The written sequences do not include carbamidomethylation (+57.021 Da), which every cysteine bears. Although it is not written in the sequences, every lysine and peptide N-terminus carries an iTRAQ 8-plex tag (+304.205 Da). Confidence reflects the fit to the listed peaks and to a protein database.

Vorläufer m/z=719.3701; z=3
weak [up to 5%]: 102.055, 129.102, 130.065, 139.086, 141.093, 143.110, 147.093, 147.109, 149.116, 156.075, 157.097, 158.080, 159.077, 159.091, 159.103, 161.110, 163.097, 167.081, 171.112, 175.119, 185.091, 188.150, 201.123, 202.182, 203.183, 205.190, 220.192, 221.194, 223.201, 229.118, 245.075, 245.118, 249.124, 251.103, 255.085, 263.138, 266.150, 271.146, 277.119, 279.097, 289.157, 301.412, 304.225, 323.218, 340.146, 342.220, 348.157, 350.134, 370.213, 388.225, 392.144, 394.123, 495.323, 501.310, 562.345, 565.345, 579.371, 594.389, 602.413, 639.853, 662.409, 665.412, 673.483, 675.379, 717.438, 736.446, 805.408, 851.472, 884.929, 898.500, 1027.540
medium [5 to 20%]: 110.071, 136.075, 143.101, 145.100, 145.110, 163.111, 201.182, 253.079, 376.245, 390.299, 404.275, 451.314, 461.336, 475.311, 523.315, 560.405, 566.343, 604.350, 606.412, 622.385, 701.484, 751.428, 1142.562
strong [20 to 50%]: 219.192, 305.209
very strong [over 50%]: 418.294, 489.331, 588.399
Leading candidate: AFVEFEDYDAVDK, 90%
Formula: C85[13C]14H146N20[15N]2O31 | Monoisotopic mass: 2155.0935 Da | Explained intensity: 18% | Backbone bonds with an ion: 12 of 12 | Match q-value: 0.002 | Observed mass: 2155.088 Da | Specificity: one end was not made by the enzyme
What each peak is: 451.314 = y1; 566.343 = y2; 665.412 = y3; 736.446 = y4; 851.472 = y5; 376.245 = b1; 523.315 = b2; 622.385 = b3; 751.428 = b4; 898.500 = b5; 1027.540 = b6; 1142.562 = b7; 495.323 = a2; 594.389 = a3; 102.055 = imm E; 136.075 = imm Y; 305.209 = intact tag

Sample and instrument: The sample was obtained from Penaeus vannamei. The sample: material: hepatopancreas; treatment: white spot syndrome virus infection; time: 12 h post infection. Peptides were produced with trypsin as the protease. Instrument used: Q Exactive HF.